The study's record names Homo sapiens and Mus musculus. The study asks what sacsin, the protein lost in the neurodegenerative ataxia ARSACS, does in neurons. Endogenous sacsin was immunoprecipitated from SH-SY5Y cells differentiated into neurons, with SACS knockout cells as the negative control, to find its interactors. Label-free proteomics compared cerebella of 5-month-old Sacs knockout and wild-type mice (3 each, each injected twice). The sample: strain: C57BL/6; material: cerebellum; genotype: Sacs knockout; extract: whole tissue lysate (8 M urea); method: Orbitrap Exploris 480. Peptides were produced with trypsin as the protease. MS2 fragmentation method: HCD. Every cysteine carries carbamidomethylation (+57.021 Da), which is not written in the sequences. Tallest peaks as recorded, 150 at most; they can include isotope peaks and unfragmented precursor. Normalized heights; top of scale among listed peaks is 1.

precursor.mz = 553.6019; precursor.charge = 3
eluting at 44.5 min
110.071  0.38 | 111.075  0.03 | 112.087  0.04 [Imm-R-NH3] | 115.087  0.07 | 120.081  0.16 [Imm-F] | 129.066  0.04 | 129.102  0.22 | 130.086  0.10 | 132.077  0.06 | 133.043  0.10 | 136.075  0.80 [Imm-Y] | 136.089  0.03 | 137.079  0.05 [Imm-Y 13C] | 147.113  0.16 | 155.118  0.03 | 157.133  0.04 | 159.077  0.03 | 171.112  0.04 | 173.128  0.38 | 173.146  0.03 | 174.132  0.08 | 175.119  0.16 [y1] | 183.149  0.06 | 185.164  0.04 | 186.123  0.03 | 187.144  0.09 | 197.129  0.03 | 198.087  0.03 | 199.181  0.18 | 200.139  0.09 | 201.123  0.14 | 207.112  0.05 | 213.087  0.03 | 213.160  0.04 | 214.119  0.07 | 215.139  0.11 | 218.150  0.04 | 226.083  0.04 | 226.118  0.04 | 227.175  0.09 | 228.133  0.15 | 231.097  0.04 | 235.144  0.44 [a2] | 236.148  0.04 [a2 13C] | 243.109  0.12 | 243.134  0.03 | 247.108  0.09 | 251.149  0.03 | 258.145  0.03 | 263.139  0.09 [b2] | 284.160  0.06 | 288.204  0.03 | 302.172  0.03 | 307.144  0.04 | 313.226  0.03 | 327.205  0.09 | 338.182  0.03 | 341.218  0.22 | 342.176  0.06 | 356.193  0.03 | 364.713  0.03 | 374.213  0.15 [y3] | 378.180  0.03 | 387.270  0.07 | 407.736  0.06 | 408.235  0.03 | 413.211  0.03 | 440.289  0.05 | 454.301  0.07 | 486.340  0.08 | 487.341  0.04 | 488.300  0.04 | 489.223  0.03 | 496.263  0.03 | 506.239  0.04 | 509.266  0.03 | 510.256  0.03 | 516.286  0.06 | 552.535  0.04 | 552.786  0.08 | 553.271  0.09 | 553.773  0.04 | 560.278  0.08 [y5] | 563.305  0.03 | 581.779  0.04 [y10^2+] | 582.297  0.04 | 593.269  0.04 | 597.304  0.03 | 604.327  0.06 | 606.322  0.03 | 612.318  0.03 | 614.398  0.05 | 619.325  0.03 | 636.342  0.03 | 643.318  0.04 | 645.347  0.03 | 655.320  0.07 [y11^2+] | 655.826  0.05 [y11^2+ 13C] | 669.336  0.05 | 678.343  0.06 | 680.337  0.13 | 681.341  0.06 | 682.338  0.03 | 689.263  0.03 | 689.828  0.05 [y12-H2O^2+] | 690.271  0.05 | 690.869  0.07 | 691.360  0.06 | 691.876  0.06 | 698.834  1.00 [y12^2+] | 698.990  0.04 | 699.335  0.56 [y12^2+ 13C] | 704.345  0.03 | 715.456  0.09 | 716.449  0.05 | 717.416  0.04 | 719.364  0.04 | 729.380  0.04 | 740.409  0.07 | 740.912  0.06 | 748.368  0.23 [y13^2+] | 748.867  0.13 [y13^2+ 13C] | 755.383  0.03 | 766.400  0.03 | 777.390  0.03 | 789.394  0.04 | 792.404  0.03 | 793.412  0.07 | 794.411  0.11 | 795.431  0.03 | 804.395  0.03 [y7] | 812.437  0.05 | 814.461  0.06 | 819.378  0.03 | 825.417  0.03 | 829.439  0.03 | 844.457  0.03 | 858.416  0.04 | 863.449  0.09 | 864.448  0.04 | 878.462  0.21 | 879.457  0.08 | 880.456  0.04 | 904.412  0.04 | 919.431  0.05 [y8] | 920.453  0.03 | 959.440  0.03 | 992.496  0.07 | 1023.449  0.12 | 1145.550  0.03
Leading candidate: YVSFSRDLMADAQR [confident]
Modifications: none
Elemental formula: C71H111N21O23S
Theoretical neutral mass: 1657.7882 Da
Share of listed intensity explained: 34%
Bonds covered: 9 of 13
Source protein: Arylsulfatase A (Arsa, P50428)
Location: 200-213
Organism: Mus musculus
Stretches of unproven order: S5-R6, L8-M9, A10-D11, A12-Q13